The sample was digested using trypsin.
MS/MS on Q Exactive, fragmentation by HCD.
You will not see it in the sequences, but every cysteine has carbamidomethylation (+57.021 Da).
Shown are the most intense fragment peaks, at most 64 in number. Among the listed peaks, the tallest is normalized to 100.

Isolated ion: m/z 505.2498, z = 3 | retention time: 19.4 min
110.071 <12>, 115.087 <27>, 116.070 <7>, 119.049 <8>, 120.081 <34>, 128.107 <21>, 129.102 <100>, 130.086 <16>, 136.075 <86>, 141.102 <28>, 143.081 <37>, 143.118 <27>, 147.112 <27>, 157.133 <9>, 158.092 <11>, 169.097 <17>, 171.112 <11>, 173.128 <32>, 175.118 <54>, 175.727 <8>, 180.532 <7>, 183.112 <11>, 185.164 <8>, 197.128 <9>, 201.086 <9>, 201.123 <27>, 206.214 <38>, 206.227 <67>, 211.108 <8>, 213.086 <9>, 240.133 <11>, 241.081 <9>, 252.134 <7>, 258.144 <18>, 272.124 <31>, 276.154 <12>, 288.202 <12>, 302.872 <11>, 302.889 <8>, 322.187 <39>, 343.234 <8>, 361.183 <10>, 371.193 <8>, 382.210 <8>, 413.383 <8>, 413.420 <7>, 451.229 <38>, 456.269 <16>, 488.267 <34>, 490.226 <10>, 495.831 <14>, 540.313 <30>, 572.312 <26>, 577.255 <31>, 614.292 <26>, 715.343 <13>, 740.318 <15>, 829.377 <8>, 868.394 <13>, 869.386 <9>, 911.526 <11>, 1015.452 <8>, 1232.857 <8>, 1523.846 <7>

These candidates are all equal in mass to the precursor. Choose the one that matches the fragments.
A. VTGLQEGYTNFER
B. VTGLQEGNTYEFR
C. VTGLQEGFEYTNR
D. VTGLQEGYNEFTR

B
Matched b and y ions per candidate: 6 for A, 9 for B, 5 for C and 5 for D.

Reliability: 90%
Fragment ions: imm(Y) at 136.075, y1 at 175.118, y2 at 322.187, y3 at 451.229, imm(F) at 120.081, a2 at 173.128, b2 at 201.123, y4 at 614.292, b3 at 258.144, y7-H2O at 868.394, y5 at 715.343, b2-H2O at 183.112, y1-NH3 at 158.092, b3-H2O at 240.133, y6 at 829.377, y8 at 1015.452, internal-LQE at 371.193